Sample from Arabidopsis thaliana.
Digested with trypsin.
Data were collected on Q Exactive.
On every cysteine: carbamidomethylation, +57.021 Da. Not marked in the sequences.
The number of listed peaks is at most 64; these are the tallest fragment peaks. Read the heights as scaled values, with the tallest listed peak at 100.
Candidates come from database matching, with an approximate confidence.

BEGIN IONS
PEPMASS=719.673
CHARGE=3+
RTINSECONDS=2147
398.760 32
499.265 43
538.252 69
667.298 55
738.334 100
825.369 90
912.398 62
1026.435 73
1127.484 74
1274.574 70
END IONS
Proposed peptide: VLNLEEGGAFTNSSAEDM(+31.99)LK - weak, 40%
Neutral mass: 2155.997 Da
Annotated peaks:
538.252: y4
667.298: y5
738.334: y6
825.369: y7
912.398: y8
1026.435: y9
1127.484: y10
1274.574: y11